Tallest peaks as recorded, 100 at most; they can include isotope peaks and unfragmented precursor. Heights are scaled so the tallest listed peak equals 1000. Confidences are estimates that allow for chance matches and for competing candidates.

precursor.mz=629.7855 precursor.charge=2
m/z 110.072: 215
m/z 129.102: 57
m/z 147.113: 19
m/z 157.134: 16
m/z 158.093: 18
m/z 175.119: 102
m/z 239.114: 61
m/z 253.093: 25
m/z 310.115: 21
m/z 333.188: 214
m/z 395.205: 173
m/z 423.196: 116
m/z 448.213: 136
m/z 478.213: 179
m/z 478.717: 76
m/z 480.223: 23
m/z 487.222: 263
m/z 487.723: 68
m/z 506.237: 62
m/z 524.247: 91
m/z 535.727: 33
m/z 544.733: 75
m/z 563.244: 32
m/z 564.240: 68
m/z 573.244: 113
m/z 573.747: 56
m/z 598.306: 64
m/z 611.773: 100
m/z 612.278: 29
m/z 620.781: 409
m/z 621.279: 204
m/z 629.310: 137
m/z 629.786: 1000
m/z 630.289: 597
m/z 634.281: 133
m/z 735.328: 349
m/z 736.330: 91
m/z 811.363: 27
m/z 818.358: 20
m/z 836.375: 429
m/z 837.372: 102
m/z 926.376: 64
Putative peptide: LGDHTTADDASR
Estimated confidence: 0.99
Chemical formula: C49H79N17O22 | Error: -1.7 ppm | Residues the ladder does not order: A10-S11
Assignments: 175.12 -> y1+; 333.19 -> y3+; 448.21 -> y4+; 563.24 -> y5+; 634.28 -> y6+; 735.33 -> y7+; 836.38 -> y8+; 487.22 -> y9++; 544.73 -> y10++; 573.24 -> y11++; 423.20 -> b4+; 524.25 -> b5+; 811.36 -> b8+; 926.38 -> b9+; 158.09 -> y1-NH3+; 818.36 -> y8-H2O+; 478.21 -> y9-H2O++; 535.73 -> y10-H2O++; 564.24 -> y11-H2O++; 506.24 -> b5-H2O+; 395.21 -> a4+; 620.78 -> precursor-H2O++; 629.79 -> precursor++; 239.11 -> HT internal; 253.09 -> DH internal; 310.12 -> GDH internal; 110.07 -> immonium H; 478.72 -> y9-H2O++ M+1; 487.72 -> y9++ M+1; 573.75 -> y11++ M+1; 621.28 -> precursor-H2O++ M+1; 630.29 -> precursor++ M+1; 736.33 -> y7+ M+1; 837.37 -> y8+ M+1

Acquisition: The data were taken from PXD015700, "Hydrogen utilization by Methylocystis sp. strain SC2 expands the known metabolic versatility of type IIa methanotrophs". The origin of the sample is Methylocystis hydrogenophila. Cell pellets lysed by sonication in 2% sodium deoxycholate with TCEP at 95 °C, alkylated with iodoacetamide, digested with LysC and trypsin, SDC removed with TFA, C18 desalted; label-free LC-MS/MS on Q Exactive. Conditions of this sample: strain: SC2; material: cells. The enzyme used for digestion was trypsin. Instrument of acquisition: Q Exactive.